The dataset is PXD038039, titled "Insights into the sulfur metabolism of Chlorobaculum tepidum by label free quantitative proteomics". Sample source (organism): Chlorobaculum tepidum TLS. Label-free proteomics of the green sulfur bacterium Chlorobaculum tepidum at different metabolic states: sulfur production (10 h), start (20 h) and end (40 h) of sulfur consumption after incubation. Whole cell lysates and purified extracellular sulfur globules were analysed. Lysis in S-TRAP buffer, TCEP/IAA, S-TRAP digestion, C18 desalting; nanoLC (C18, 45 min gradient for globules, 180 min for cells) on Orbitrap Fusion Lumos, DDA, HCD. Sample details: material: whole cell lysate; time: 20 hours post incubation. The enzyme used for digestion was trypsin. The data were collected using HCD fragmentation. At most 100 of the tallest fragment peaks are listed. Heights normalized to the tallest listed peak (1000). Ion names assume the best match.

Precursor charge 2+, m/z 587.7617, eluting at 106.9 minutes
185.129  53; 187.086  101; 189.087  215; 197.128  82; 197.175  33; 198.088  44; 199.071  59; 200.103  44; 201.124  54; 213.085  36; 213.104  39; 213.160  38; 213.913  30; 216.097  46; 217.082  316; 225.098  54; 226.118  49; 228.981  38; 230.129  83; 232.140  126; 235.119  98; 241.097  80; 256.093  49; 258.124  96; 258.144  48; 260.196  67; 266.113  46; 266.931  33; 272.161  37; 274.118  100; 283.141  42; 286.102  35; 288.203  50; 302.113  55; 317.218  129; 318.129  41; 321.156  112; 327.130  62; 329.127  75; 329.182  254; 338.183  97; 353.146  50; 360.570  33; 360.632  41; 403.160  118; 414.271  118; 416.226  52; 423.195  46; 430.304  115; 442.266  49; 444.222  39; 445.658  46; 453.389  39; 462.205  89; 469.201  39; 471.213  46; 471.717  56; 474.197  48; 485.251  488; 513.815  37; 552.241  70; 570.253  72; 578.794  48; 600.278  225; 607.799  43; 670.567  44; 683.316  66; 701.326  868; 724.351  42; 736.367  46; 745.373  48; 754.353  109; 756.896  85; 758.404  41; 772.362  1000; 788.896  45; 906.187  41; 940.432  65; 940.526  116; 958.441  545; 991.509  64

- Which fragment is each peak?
  189.087 → a2
199.071 → b2-H2O
217.082 → b2
230.129 → int(WA-CO)
258.124 → int(WA)
274.118 → int(DW-CO)
302.113 → int(DW)
321.156 → y2-NH3
338.183 → y2
403.160 → b3
471.213 → y7-NH3++
474.197 → b4
485.251 → y3
600.278 → y4
683.316 → y5-H2O
701.326 → y5
754.353 → y6-H2O
772.362 → y6
940.432 → y7-H2O
958.441 → y7

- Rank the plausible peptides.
  TDWATDFYR
Estimated confidence: 99%
Runners-up: none